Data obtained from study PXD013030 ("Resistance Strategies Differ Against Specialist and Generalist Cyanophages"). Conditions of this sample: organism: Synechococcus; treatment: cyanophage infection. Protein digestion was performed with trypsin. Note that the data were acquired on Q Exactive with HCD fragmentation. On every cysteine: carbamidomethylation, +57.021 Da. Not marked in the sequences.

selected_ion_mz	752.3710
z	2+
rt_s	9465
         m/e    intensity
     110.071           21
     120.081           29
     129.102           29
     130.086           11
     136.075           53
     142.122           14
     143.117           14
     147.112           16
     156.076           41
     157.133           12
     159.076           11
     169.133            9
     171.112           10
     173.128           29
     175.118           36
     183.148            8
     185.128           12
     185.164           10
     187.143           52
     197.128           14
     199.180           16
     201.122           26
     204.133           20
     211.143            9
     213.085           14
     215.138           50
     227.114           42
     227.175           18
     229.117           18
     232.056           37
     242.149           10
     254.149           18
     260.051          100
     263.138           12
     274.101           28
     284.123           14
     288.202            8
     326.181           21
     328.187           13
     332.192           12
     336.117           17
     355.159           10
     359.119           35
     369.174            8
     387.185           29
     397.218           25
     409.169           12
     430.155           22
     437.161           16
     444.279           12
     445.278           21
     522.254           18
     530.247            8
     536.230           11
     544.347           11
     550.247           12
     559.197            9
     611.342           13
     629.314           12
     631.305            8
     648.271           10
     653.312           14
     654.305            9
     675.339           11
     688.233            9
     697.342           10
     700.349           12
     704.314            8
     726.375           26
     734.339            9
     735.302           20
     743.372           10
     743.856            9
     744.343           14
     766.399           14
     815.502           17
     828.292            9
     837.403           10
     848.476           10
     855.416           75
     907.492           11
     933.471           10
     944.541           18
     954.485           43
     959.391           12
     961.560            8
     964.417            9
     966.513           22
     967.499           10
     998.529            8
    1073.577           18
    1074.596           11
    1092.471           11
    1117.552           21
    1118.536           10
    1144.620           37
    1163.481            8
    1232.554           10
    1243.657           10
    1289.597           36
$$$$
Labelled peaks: imm. H at 110.071 | imm. Y at 136.075 | y1 at 156.076 | a2 at 187.143 | b2-H2O at 197.128 | b2 at 215.138 | y2 at 227.114 | internal-AVA at 242.149 | b3-H2O at 254.149 | internal-TGD at 274.101 | y3 at 326.181 | internal-GDY at 336.117 | b4-H2O at 369.174 | b4 at 387.185 | y4 at 397.218 | internal-TGDY at 437.161 | a5 at 522.254 | b5 at 550.247 | b6-H2O at 631.305 | y7 at 726.375 | prec-NH3++ at 743.856 | y8-H2O at 837.403 | y8 at 855.416 | y9 at 954.485 | y10 at 1117.552 | y12 at 1289.597
Rank 1: LTGDYVEDTIAVAH, probability 99%
Elemental formula: C66H102N16O24
Calculated mass: 1502.7253 Da
Precursor mass error: +1.4 ppm
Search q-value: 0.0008
Neutral mass: 1502.727 Da
Specificity: one end was not made by the enzyme
Residues the ladder does not order: L1-T2, G3-D4, D8-I10